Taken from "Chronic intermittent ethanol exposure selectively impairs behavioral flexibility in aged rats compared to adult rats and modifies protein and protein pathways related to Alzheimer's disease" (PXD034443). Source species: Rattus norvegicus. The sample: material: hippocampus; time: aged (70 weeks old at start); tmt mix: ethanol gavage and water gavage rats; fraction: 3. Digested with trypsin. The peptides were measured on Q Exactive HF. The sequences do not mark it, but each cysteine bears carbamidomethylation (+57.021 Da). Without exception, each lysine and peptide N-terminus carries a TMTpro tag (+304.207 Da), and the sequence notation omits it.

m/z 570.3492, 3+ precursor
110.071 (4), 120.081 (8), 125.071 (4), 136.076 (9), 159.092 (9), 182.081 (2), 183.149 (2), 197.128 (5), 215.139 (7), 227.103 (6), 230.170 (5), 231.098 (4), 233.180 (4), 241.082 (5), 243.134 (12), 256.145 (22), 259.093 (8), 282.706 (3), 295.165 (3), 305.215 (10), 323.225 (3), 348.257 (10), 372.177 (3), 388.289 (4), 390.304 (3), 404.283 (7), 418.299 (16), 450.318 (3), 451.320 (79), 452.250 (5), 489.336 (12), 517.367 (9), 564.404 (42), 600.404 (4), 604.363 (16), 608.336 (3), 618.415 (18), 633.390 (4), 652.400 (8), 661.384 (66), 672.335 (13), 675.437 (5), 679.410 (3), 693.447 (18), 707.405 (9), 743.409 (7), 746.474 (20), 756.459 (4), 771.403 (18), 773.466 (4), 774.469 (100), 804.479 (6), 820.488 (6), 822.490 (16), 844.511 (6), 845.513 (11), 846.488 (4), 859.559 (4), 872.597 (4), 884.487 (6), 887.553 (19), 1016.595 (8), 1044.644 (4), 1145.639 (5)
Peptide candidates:
1) LAN(+0.98)GLLEELK (prob. 99%)
Molecular formula: C65[13C]14H135N13[15N]4O23 | Theoretical neutral mass: 1708.0268 Da | Error: -0.6 ppm | Cleavages seen: 9 of 9 | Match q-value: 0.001 | Taxon: Rattus norvegicus | Measured neutral mass: 1708.026 Da | Order not fixed by the main ion series: none
Peak annotations:
110.071 4 n/a
120.081 8 n/a
125.071 4 n/a
136.076 9 n/a
159.092 9 n/a
182.081 2 n/a
183.149 2 n/a
197.128 5 n/a
215.139 7 int LE-CO
227.103 6 n/a
230.170 5 n/a
231.098 4 int EE-CO
233.180 4 n/a
241.082 5 int EE-H2O
243.134 12 int LE
256.145 22 n/a
259.093 8 int EE
282.706 3 y2++
295.165 3 n/a
305.215 10 whole tag
323.225 3 n/a
348.257 10 n/a
372.177 3 int LEE
388.289 4 n/a
390.304 3 a1
404.283 7 n/a
418.299 16 b1
450.318 3 n/a
451.320 79 y1
452.250 5 n/a
489.336 12 b2
517.367 9 n/a
564.404 42 y2
600.404 4 n/a
604.363 16 b3
608.336 3 n/a
618.415 18 n/a
633.390 4 a4
652.400 8 n/a
661.384 66 b4
672.335 13 n/a
675.437 5 y3-H2O
679.410 3 n/a
693.447 18 y3
707.405 9 n/a
743.409 7 n/a
746.474 20 a5
756.459 4 b5-H2O
771.403 18 n/a
773.466 4 n/a
774.469 100 b5
804.479 6 y4-H2O
820.488 6 n/a
822.490 16 y4
844.511 6 n/a
845.513 11 n/a
846.488 4 n/a
859.559 4 a6
872.597 4 n/a
884.487 6 n/a
887.553 19 b6
1016.595 8 b7
1044.644 4 n/a
1145.639 5 b8